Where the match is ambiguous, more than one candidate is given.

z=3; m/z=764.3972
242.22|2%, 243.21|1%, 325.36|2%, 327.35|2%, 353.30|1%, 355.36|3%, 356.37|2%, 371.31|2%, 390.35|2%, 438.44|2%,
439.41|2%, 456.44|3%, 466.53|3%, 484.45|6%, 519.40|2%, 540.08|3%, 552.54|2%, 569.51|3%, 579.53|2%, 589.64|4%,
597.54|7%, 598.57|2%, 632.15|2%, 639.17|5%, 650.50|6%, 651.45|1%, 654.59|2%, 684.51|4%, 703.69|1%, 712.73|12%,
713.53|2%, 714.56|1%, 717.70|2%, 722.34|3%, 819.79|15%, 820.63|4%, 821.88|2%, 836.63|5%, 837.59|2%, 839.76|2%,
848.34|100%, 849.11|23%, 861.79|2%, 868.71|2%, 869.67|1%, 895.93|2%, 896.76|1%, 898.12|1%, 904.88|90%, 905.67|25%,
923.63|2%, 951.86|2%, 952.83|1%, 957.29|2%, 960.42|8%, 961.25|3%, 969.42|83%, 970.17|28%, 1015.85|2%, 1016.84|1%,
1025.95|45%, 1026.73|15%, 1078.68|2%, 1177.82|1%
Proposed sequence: AGILEIGDVFVVNKADMEGASR, probability 99%
Modifications: none; Molecular formula: C99H163N27O33S; Precursor error: +3.1 ppm; Intensity explained: 72%; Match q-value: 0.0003; Source protein: Methylmalonyl Co-A mutase-associated GTPase MeaB (meaB, A0A558G8S4); Stretches of unproven order: A1-I3, D8-V9, N13-K14, A15-D16, M17-E18, G19-R22
Matched peaks:
327.35,a4
355.36,b4
390.35,y4
456.44,a5
484.45,b5
540.08,y10++
569.51,a6
589.64,y11++
597.54,b6
598.57,b6 iso1
639.17,y12++
650.50,y6
651.45,y6 iso1
712.73,y13++
819.79,y15++
836.63,y8
837.59,y8 iso1
848.34,y16++
868.71,b9
869.67,b9 iso1
904.88,y17++
960.42,y18-H2O++
969.42,y18++
1025.95,y19++

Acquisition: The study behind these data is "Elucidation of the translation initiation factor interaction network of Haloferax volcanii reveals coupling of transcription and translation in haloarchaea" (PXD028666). The analysed material came from Haloferax volcanii. The study maps the protein-protein interaction network of archaeal translation initiation factors and RNA polymerase subunits in Haloferax volcanii. N-terminally His6-tagged baits were overproduced in deletion or wild-type strains, affinity isolated under high salt, and co-isolated proteins identified by LC-MS/MS, with DHFR-overproducing and empty-vector strains as negative controls, in three biological replicates. The sample: material: cytoplasmic extract, nickel affinity eluate; extract: His6-tag co-affinity isolation, tryptic digest. Cleavage enzyme: trypsin. Peptides were fragmented with CID and the spectra were recorded on LTQ Orbitrap Velos. Low-resolution MS/MS; allow 0.5 m/z on fragment masses.